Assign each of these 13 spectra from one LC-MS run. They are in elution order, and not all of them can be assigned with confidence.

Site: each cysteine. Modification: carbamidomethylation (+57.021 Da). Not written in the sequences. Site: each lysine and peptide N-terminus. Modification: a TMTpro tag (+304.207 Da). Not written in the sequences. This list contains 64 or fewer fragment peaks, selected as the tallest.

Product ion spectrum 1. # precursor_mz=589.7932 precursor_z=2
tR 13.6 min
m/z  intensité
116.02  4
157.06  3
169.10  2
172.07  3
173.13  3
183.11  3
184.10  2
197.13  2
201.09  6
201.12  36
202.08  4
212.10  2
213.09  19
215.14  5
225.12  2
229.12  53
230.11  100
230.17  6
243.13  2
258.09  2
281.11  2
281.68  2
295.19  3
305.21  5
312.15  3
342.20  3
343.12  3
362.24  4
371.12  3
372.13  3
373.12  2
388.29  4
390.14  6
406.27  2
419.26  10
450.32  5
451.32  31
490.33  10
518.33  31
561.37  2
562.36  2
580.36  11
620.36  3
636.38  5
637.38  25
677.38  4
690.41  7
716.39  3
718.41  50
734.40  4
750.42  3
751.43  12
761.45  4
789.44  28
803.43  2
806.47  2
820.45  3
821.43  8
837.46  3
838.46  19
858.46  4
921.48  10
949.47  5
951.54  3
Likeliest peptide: GGVAEACPN
Certainty: very high, 99%
Runners-up: -
Mods: only the fixed ones; Intensity explained: 50%; Measured neutral mass: 1177.572 Da; Specificity: one end was not made by the enzyme
Fragment ions:
* 230.11 = y2+
* 390.14 = y3+
* 362.24 = b1+
* 419.26 = b2+
* 518.33 = b3+
* 718.41 = b5+
* 789.44 = b6+
* 949.47 = b7+
* 212.10 = y2-H2O+
* 213.09 = y2-NH3+
* 372.13 = y3-H2O+
* 373.12 = y3-NH3+
* 490.33 = a3+
* 690.41 = a5+
* 761.45 = a6+
* 921.48 = a7+
* 201.09 = int AE
* 258.09 = int CP
* 305.21 = intact tag

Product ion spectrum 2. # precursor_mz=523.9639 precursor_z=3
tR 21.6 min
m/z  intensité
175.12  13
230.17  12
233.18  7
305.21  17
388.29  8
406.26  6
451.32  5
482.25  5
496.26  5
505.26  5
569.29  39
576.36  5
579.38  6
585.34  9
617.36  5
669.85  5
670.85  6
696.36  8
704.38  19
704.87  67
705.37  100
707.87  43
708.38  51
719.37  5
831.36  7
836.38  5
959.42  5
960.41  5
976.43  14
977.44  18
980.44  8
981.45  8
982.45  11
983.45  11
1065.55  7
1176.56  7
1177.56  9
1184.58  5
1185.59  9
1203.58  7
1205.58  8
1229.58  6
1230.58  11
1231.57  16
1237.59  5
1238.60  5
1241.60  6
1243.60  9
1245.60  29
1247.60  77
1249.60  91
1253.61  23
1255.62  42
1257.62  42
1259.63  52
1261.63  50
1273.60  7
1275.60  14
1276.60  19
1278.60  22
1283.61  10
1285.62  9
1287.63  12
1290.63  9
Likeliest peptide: TVAYTEQK plus a sodium ion in place of a proton (+21.982 Da), site not determined
Certainty: low, 40%
Runners-up: none of these (low, 60%)
Measured neutral mass: 1568.870 Da
Fragment ions:
* 451.32 = y1+
* 579.38 = y2+
* 1065.55 = y6+
* 406.26 = b1+
* 576.36 = b3+
* 305.21 = intact tag

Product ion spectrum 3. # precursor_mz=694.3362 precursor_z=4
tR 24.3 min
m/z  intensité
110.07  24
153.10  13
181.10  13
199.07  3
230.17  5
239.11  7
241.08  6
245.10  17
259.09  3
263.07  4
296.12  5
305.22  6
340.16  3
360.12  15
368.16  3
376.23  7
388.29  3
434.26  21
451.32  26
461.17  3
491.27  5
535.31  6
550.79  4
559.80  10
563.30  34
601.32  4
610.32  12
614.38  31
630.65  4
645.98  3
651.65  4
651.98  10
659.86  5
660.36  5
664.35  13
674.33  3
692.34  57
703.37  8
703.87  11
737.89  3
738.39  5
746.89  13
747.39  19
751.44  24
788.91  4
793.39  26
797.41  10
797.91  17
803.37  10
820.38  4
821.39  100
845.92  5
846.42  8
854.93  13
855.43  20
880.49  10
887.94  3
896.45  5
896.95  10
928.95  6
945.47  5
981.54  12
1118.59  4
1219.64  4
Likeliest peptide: EEEEPM[Oxidation]DTSSVTHTEHYK as its M+1 isotope
Certainty: very high, 98%
Runners-up: -
Mods: oxidation on M6; Intensity explained: 89%; Measured neutral mass: 2773.316 Da (M+1 peak)
Fragment ions:
* 451.32 = y1+
* 614.38 = y2+
* 751.44 = y3+
* 376.23 = y3++
* 880.49 = y4+
* 981.54 = y5+
* 491.27 = y5++
* 1118.59 = y6+
* 559.80 = y6++
* 1219.64 = y7+
* 610.32 = y7++
* 659.86 = y8++
* 703.37 = y9++
* 746.89 = y10++
* 797.41 = y11++
* 854.93 = y12++
* 651.65 = y14+++
* 434.26 = b1+
* 563.30 = b2+
* 692.34 = b3+
* 821.39 = b4+
* 550.79 = y6-H2O++
* 601.32 = y7-H2O++
* 737.89 = y10-H2O++
* 845.92 = y12-H2O++
* 846.42 = y12-NH3++
* 674.33 = b3-H2O+
* 803.37 = b4-H2O+
* 535.31 = a2+
* 664.35 = a3+
* 793.39 = a4+
* 239.11 = int TH
* 241.08 = int EE-H2O
* 245.10 = int PM[Oxidation]
* 259.09 = int EE
* 263.07 = int M[Oxidation]D
* 340.16 = int THT
* 360.12 = int PM[Oxidation]D
* 368.16 = int HTE
* 461.17 = int PM[Oxidation]DT
* 110.07 = imm. H
* 305.22 = intact tag
* 651.98 = y14+++ isotope
* 660.36 = y8++ isotope
* 703.87 = y9++ isotope
* 738.39 = y10-H2O++ isotope
* 747.39 = y10++ isotope
* 797.91 = y11++ isotope
* 855.43 = y12++ isotope

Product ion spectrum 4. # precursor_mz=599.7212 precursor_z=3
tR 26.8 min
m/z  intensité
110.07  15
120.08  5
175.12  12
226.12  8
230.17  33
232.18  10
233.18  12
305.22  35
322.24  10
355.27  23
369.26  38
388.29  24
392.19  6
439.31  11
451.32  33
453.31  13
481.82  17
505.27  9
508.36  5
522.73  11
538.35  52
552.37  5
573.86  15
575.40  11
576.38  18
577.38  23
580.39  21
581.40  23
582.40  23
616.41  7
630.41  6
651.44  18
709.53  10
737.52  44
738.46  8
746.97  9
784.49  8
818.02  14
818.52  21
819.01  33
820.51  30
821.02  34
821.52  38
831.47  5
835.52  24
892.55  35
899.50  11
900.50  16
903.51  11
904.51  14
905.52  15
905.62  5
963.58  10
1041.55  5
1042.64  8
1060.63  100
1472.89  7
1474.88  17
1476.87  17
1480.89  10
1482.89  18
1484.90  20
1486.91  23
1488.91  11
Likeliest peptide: KPAGPSISK
Certainty: very high, 99%
Runners-up: -
Mods: only the fixed ones; Intensity explained: 39%; Measured neutral mass: 1796.142 Da
Fragment ions:
* 451.32 = y1+
* 538.35 = y2+
* 651.44 = y3+
* 835.52 = y5+
* 892.55 = y6+
* 963.58 = y7+
* 1060.63 = y8+
* 737.52 = b1+
* 369.26 = b1++
* 905.62 = b3+
* 453.31 = b3++
* 481.82 = b4++
* 573.86 = b6++
* 630.41 = b7++
* 709.53 = a1+
* 226.12 = int PAG
* 305.22 = intact tag

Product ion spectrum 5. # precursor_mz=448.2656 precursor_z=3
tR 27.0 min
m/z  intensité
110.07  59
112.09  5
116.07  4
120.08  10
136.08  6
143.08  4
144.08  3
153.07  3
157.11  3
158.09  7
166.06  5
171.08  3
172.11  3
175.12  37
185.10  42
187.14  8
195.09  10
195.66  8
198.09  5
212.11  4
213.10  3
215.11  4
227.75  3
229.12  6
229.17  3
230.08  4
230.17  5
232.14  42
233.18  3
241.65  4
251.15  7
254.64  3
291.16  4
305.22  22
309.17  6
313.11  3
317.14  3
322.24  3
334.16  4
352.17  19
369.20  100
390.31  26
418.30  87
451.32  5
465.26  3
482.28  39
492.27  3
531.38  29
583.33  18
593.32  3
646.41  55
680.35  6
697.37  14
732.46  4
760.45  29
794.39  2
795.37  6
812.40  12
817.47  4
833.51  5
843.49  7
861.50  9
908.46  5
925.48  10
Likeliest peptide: ILDNTIHGR
Certainty: very high, 99%
Runners-up: -
Mods: only the fixed ones; Intensity explained: 87%; Measured neutral mass: 1341.775 Da; Specificity: one end was not made by the enzyme
Fragment ions:
* 175.12 = y1+
* 232.14 = y2+
* 369.20 = y3+
* 185.10 = y3++
* 482.28 = y4+
* 241.65 = y4++
* 583.33 = y5+
* 697.37 = y6+
* 812.40 = y7+
* 925.48 = y8+
* 309.17 = y8+++
* 418.30 = b1+
* 531.38 = b2+
* 646.41 = b3+
* 760.45 = b4+
* 861.50 = b5+
* 157.11 = y1-H2O+
* 158.09 = y1-NH3+
* 215.11 = y2-NH3+
* 352.17 = y3-NH3+
* 465.26 = y4-NH3+
* 680.35 = y6-NH3+
* 794.39 = y7-H2O+
* 795.37 = y7-NH3+
* 908.46 = y8-NH3+
* 843.49 = b5-H2O+
* 390.31 = a1+
* 732.46 = a4+
* 833.51 = a5+
* 195.09 = int HG
* 229.12 = int LD
* 230.08 = int DN
* 251.15 = int IH
* 110.07 = imm. H
* 112.09 = imm. R-NH3
* 305.22 = intact tag

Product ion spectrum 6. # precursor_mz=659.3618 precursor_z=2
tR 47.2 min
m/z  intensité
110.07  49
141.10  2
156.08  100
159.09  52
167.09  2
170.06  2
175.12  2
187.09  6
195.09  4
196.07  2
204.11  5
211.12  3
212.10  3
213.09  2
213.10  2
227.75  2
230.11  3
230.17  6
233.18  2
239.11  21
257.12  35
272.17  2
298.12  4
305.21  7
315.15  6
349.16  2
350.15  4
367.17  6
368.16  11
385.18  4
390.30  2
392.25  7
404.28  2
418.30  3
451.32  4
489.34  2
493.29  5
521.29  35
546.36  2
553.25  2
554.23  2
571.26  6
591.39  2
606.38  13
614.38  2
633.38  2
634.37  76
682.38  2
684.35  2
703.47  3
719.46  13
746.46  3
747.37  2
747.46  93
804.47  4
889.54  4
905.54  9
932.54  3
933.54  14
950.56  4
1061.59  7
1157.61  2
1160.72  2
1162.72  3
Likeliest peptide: SELLWQTH
Certainty: very high, 99%
Runners-up: -
Mods: only the fixed ones; Intensity explained: 85%; Measured neutral mass: 1316.709 Da; Specificity: one end was not made by the enzyme
Fragment ions:
* 156.08 = y1+
* 257.12 = y2+
* 385.18 = y3+
* 571.26 = y4+
* 684.35 = y5+
* 392.25 = b1+
* 521.29 = b2+
* 634.37 = b3+
* 747.46 = b4+
* 933.54 = b5+
* 1061.59 = b6+
* 239.11 = y2-H2O+
* 367.17 = y3-H2O+
* 368.16 = y3-NH3+
* 553.25 = y4-H2O+
* 554.23 = y4-NH3+
* 493.29 = a2+
* 606.38 = a3+
* 719.46 = a4+
* 905.54 = a5+
* 212.10 = int QT-H2O
* 230.11 = int QT
* 315.15 = int WQ
* 110.07 = imm. H
* 159.09 = imm. W
* 305.21 = intact tag

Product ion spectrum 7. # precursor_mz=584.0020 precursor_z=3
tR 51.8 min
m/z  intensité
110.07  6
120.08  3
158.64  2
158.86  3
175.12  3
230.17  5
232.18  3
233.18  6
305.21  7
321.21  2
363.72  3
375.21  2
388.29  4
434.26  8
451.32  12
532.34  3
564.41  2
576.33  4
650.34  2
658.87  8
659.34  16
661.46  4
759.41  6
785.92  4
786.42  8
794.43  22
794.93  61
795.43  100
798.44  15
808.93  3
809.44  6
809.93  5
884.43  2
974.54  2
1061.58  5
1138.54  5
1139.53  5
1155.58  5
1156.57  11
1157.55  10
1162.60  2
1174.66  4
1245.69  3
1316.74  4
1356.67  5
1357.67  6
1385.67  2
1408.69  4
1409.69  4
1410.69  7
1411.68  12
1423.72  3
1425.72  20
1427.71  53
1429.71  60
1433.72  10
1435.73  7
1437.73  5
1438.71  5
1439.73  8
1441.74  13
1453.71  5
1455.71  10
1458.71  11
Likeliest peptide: EAALSTALSEK with a sodium ion in place of a proton (+21.982 Da) (unlocalised)
Certainty: low, 40%
Runners-up: none of these (low, 60%)
Measured neutral mass: 1748.984 Da
Fragment ions:
* 451.32 = y1+
* 974.54 = y6+
* 1061.58 = y7+
* 1174.66 = y8+
* 1245.69 = y9+
* 1316.74 = y10+
* 658.87 = y10++
* 434.26 = b1+
* 576.33 = b3+
* 305.21 = intact tag

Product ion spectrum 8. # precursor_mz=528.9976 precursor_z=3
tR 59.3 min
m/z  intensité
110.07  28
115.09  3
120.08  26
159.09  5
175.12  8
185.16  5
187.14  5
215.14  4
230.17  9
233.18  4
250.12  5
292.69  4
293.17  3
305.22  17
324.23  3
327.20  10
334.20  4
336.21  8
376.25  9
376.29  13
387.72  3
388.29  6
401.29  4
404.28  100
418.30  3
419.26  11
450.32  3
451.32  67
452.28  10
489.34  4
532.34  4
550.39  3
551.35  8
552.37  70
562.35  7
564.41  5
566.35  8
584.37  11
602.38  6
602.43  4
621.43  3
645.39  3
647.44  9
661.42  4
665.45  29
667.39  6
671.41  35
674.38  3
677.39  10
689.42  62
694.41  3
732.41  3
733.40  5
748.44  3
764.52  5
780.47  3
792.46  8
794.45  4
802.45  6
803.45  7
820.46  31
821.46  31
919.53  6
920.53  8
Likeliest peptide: VPTSMVLTK as its M+1 isotope
Certainty: very high, 99%
Runners-up: -
Mods: only the fixed ones; Intensity explained: 67%; Measured neutral mass: 1583.971 Da (M+1 peak)
Fragment ions:
* 451.32 = y1+
* 552.37 = y2+
* 665.45 = y3+
* 764.52 = y4+
* 404.28 = b1+
* 602.38 = b3+
* 689.42 = b4+
* 820.46 = b5+
* 919.53 = b6+
* 647.44 = y3-H2O+
* 324.23 = y3-H2O++
* 584.37 = b3-H2O+
* 671.41 = b4-H2O+
* 802.45 = b5-H2O+
* 376.29 = a1+
* 661.42 = a4+
* 792.46 = a5+
* 187.14 = int LT-CO
* 215.14 = int LT
* 305.22 = intact tag
* 803.45 = b5-H2O+ isotope
* 821.46 = b5+ isotope
* 920.53 = b6+ isotope

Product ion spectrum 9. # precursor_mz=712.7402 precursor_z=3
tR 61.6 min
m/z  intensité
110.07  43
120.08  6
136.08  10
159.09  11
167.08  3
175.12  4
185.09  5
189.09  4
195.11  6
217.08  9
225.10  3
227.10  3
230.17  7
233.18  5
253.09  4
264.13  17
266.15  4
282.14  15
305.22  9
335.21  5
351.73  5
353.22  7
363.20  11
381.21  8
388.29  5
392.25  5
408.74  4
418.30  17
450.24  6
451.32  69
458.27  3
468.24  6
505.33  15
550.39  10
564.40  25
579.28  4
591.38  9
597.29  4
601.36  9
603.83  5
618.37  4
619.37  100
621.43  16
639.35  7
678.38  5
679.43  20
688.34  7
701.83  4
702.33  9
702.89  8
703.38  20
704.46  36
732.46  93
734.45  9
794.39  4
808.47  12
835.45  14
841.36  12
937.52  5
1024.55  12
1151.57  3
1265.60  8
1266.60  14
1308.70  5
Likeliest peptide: LSNIPPSVSEEDLK
Certainty: very high, 99%
Runners-up: -
Mods: only the fixed ones; Intensity explained: 63%; Measured neutral mass: 2135.199 Da; Specificity: one end was not made by the enzyme
Fragment ions:
* 451.32 = y1+
* 564.40 = y2+
* 679.43 = y3+
* 808.47 = y4+
* 937.52 = y5+
* 1024.55 = y6+
* 702.89 = y10++
* 418.30 = b1+
* 505.33 = b2+
* 619.37 = b3+
* 732.46 = b4+
* 601.36 = b3-H2O+
* 591.38 = a3+
* 704.46 = a4+
* 167.08 = int PS-H2O
* 185.09 = int PS
* 189.09 = int SE-CO
* 195.11 = int PP
* 217.08 = int SE
* 264.13 = int PPS-H2O
* 282.14 = int PPS
* 381.21 = int PPSV
* 468.24 = int PPSVS
* 597.29 = int PPSVSE
* 305.22 = intact tag

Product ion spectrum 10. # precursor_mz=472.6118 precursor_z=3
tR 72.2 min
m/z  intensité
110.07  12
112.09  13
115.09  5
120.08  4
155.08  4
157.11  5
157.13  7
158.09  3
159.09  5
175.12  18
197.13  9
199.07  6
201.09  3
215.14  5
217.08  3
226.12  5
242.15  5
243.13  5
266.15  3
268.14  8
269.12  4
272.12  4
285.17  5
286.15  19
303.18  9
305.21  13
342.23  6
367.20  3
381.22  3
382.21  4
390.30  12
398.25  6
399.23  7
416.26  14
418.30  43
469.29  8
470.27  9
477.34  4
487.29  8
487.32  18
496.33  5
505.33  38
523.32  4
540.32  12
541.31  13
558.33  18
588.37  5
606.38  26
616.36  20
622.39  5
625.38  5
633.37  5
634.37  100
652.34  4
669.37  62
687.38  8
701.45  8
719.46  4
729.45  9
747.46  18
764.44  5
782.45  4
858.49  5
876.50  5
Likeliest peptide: LSELE[Dehydrated]AALQR
Certainty: high, 90%
Runners-up: -
Mods: dehydration on E5; Intensity explained: 79%; Measured neutral mass: 1414.814 Da
Fragment ions:
* 175.12 = y1+
* 303.18 = y2+
* 416.26 = y3+
* 487.29 = y4+
* 558.33 = y5+
* 669.37 = y6+
* 782.45 = y7+
* 418.30 = b1+
* 505.33 = b2+
* 634.37 = b3+
* 747.46 = b4+
* 858.49 = b5+
* 157.11 = y1-H2O+
* 158.09 = y1-NH3+
* 285.17 = y2-H2O+
* 286.15 = y2-NH3+
* 398.25 = y3-H2O+
* 399.23 = y3-NH3+
* 469.29 = y4-H2O+
* 470.27 = y4-NH3+
* 541.31 = y5-NH3+
* 652.34 = y6-NH3+
* 764.44 = y7-H2O+
* 487.32 = b2-H2O+
* 616.36 = b3-H2O+
* 729.45 = b4-H2O+
* 390.30 = a1+
* 477.34 = a2+
* 606.38 = a3+
* 719.46 = a4+
* 199.07 = int SE-H2O
* 215.14 = int EL-CO
* 217.08 = int SE
* 242.15 = int LQ
* 243.13 = int EL
* 367.20 = int LE[Dehydrated]AA
* 112.09 = imm. R-NH3
* 305.21 = intact tag

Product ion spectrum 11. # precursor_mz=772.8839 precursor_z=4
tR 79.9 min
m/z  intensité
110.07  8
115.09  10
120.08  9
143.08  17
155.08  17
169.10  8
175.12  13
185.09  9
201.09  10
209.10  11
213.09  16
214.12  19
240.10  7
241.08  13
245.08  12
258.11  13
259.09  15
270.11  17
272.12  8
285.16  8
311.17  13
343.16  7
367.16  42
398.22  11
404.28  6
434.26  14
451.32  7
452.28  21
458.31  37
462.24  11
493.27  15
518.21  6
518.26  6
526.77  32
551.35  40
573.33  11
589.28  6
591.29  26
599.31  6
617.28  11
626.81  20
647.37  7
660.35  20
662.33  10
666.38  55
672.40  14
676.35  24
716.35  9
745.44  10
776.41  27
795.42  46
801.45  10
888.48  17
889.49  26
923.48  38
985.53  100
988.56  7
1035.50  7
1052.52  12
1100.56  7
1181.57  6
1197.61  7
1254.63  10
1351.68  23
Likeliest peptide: FVDEQEEAAAAAAEPGPDPSEVDGLLR as its M+1 isotope
Certainty: very high, 99%
Runners-up: -
Mods: only the fixed ones; Intensity explained: 71%; Measured neutral mass: 3087.506 Da (M+1 peak)
Fragment ions:
* 175.12 = y1+
* 458.31 = y4+
* 573.33 = y5+
* 672.40 = y6+
* 801.45 = y7+
* 888.48 = y8+
* 985.53 = y9+
* 493.27 = y9++
* 1100.56 = y10+
* 1197.61 = y11+
* 599.31 = y11++
* 1254.63 = y12+
* 1351.68 = y13+
* 676.35 = y13++
* 452.28 = b1+
* 551.35 = b2+
* 666.38 = b3+
* 795.42 = b4+
* 923.48 = b5+
* 1052.52 = b6+
* 1181.57 = b7+
* 1035.50 = b6-NH3+
* 115.09 = int AA-CO
* 143.08 = int AA
* 155.08 = int PG
* 185.09 = int PS
* 201.09 = int EA
* 213.09 = int PD
* 214.12 = int AAA
* 240.10 = int EQ-H2O
* 241.08 = int EE-H2O
* 245.08 = int DE
* 258.11 = int EQ
* 259.09 = int EE
* 270.11 = int GPD
* 272.12 = int EAA
* 285.16 = int AAAA
* 343.16 = int EAAA
* 367.16 = int PGPD
* 120.08 = imm. F

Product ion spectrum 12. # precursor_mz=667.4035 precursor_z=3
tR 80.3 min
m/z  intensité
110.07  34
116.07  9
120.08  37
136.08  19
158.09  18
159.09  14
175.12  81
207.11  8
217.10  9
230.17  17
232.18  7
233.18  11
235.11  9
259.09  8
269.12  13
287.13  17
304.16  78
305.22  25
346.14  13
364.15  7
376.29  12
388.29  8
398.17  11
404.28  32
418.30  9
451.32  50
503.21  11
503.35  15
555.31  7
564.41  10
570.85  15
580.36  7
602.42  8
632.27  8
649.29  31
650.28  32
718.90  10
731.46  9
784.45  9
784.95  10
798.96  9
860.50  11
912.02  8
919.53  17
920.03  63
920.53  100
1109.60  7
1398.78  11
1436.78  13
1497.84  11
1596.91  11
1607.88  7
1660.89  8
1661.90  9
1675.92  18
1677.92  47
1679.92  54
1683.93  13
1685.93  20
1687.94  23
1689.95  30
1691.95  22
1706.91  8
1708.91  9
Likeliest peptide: VVVEEVQVVELK plus a sodium ion in place of a proton (+21.982 Da), site not determined
Certainty: high, 90%
Runners-up: -
Measured neutral mass: 1999.189 Da
Fragment ions:
* 451.32 = y1+
* 564.41 = y2+
* 570.85 = y7++
* 1398.78 = y9+
* 1497.84 = y10+
* 1596.91 = y11+
* 798.96 = y11++
* 404.28 = b1+
* 503.35 = b2+
* 602.42 = b3+
* 731.46 = b4+
* 860.50 = b5+
* 1436.78 = b10+
* 376.29 = a1+
* 305.22 = intact tag

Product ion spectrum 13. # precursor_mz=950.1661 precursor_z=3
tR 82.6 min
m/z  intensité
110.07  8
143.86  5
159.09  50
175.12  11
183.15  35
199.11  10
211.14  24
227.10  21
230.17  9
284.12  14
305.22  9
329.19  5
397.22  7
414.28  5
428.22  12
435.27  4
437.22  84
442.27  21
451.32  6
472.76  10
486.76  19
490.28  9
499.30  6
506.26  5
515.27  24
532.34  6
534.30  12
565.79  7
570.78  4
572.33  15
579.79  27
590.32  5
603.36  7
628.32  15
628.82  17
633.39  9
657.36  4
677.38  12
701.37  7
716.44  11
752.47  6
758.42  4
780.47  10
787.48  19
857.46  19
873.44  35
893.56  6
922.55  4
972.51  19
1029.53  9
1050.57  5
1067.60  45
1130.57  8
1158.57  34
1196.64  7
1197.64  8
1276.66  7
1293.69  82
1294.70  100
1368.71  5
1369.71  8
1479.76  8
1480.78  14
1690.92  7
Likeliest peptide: HGGTTDVGEPLWPEPLGVEHFLR as its M+1 isotope
Certainty: very high, 99%
Runners-up: -
Mods: only the fixed ones; Intensity explained: 86%; Measured neutral mass: 2847.476 Da (M+1 peak)
Fragment ions:
* 175.12 = y1+
* 435.27 = y3+
* 572.33 = y4+
* 701.37 = y5+
* 857.46 = y7+
* 1067.60 = y9+
* 534.30 = y9++
* 1196.64 = y10+
* 1293.69 = y11+
* 1479.76 = y12+
* 442.27 = b1+
* 499.30 = b2+
* 657.36 = b4+
* 329.19 = b4++
* 758.42 = b5+
* 873.44 = b6+
* 437.22 = b6++
* 972.51 = b7+
* 486.76 = b7++
* 1029.53 = b8+
* 515.27 = b8++
* 1158.57 = b9+
* 579.79 = b9++
* 628.32 = b10++
* 1368.71 = b11+
* 1050.57 = y9-NH3+
* 1276.66 = y11-NH3+
* 428.22 = b6-H2O++
* 506.26 = b8-H2O++
* 570.78 = b9-H2O++
* 414.28 = a1+
* 1130.57 = a9+
* 183.15 = int PL-CO
* 199.11 = int EP-CO
* 211.14 = int PL
* 227.10 = int EP
* 284.12 = int GEP
* 397.22 = int PLW
* 110.07 = imm. H
* 159.09 = imm. W
* 305.22 = intact tag
* 628.82 = b10++ isotope
* 1197.64 = y10+ isotope
* 1294.70 = y11+ isotope
* 1369.71 = b11+ isotope
* 1480.78 = y12+ isotope

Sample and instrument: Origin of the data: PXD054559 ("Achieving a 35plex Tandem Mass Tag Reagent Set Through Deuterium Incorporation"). The sample material stems from Homo sapiens. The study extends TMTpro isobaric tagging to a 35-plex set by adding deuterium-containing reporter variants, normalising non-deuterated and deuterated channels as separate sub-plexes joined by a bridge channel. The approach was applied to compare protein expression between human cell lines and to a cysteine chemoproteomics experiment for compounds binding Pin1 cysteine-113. Experimental condition: material: cells. The enzyme used for digestion was trypsin. Fragmentation = HCD.